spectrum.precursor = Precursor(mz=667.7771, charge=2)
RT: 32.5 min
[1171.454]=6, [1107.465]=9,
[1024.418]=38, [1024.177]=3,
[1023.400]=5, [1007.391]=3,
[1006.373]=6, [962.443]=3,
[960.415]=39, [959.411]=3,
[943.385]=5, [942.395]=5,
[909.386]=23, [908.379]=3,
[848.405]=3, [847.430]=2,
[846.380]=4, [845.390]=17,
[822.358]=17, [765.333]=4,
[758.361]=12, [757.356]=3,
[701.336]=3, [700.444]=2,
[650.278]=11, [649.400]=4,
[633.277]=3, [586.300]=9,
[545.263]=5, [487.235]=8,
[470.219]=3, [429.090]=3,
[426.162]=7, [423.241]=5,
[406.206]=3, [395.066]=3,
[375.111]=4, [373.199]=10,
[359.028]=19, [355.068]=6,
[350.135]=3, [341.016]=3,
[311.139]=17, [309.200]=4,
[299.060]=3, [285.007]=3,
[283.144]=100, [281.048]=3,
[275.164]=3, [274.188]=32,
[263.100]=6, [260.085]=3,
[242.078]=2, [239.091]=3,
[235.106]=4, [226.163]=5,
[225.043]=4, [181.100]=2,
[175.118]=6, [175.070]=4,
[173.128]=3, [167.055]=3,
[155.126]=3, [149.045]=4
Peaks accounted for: y_1 (155.13); y_2 (226.16); y_3 (373.20); y_4 (487.24); y_6 (765.33); y_7 (822.36); y_8 (909.39); y_9 (1024.42); b_2 (311.14); b_3 (426.16); y_3-CH4SO (309.20); y_4-CH4SO (423.24); y_4-NH3 (470.22); y_5-NH3 (633.28); y_6-CH4SO (701.34); y_8-CH4SO (845.39); y_9-CH4SO (960.42); y_9-NH3 (1007.39); a_2 (283.14); internal FD-CO (235.11); internal DSG-H2O (242.08); internal DSG (260.09); internal FD (263.10); internal FDS (350.14); internal DSGD (375.11)
Proposed peptide: YFDSGDYNM(+15.99)AK(+8.01)
Confidence in the match: 99%
Modifications: oxidation on M9 and a heavy SILAC label on K11
Calculated mass: 1333.5376 Da
Share of listed intensity explained: 61%
Cleavages seen: 8 of 10
Residues the ladder does not order: Y1-F2, D6-Y7

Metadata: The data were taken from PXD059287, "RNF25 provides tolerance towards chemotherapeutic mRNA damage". The sample originates from Homo sapiens. Conditions of this sample: strain: HAP1; material: cells; dose: 5 µM; time: 4 hours; extract: diGly (ubiquitin remnant) peptide enrichment. Digestion protease: trypsin. The mass spectrometer used was Q Exactive Plus, with HCD as the fragmentation method.